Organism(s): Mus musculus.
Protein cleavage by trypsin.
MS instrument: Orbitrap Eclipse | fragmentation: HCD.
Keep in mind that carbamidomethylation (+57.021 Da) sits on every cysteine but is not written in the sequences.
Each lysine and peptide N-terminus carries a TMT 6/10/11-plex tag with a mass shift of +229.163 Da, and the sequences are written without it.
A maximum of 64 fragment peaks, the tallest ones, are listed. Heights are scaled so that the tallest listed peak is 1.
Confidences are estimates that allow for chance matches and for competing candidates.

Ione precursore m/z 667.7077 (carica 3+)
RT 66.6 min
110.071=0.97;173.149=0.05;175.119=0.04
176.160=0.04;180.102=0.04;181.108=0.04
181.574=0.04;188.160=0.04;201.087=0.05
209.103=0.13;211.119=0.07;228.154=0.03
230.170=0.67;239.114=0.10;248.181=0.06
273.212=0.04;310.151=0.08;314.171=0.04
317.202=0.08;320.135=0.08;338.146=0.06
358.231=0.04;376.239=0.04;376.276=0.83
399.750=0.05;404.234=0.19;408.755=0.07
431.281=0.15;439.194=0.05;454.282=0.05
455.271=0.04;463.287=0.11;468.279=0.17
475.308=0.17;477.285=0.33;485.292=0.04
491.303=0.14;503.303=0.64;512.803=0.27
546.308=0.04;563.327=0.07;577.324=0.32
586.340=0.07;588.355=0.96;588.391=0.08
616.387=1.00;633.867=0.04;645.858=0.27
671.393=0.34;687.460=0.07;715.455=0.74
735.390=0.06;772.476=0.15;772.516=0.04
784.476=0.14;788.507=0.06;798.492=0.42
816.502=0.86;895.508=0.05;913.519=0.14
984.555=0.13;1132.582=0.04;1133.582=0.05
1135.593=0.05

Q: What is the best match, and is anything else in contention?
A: SSVLVTHAELM[Oxidation]PDK
ID confidence: 99%

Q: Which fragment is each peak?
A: 376.276 is y1 +K, 491.303 is y2 +D, 588.355 is y3 +P, 735.390 is y4 +M[Oxidation], 317.202 is b1 +S, 404.234 is b2 +S, 503.303 is b3 +V, 616.387 is b4 +L, 715.455 is b5 +V, 816.502 is b6 +T, 477.285 is b7++ +H, 512.803 is b8++ +A, 577.324 is b9++ +E, 633.867 is b10++ +L, 671.393 is y4-CH4SO, 784.476 is y5-CH4SO, 913.519 is y6-CH4SO, 984.555 is y7-CH4SO, 485.292 is b3-H2O, 798.492 is b6-H2O, 468.279 is b7-H2O++, 376.239 is a2, 475.308 is a3, 588.391 is a4, 687.460 is a5, 788.507 is a6, 181.108 is internal-HA-CO, 201.087 is internal-AE, 209.103 is internal-HA, 211.119 is internal-TH-CO, 239.114 is internal-TH, 310.151 is internal-THA, 314.171 is internal-AEL, 320.135 is internal-HAE-H2O, 338.146 is internal-HAE, 439.194 is internal-THAE, 110.071 is H immonium, 230.170 is cleaved tag

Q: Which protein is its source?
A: DmX-like protein 2 (Dmxl2, Q8BPN8), residues 325 to 338.